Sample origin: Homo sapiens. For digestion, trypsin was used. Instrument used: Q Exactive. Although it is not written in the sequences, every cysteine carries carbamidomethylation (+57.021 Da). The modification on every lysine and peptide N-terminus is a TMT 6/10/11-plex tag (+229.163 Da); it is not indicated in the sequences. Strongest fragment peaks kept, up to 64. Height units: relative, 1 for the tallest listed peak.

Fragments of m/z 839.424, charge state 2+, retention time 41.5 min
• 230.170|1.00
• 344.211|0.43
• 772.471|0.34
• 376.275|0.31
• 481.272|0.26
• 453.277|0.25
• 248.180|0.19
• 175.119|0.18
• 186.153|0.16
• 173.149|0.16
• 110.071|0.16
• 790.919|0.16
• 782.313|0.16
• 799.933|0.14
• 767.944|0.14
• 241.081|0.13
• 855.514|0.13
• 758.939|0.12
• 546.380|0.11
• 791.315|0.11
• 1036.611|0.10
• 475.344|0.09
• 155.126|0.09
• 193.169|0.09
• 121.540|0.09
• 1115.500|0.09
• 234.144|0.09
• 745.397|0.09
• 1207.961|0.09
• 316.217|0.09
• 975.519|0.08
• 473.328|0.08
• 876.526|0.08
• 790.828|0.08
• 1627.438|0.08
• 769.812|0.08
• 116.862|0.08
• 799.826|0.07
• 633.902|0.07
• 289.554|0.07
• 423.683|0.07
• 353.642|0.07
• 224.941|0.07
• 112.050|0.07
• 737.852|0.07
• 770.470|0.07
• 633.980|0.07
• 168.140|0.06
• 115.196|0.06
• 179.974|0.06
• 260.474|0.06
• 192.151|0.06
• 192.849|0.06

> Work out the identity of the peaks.
| m/z | ion |
|---|---|
| 376.275 | y1 |
| 475.344 | y2 |
| 546.380 | y3 |
| 772.471 | y5 |
| 344.211 | b1 |
| 481.272 | b2 |
| 855.514 | y6-H3PO4 |
| 316.217 | a1 |
| 453.277 | a2 |
| 110.071 | imm H |
| 230.170 | tag ion |

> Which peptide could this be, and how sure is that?
NHPM[+15.9949]T[+79.9663]PEAVK
ID confidence: 0.99
Not ruled out: nothing close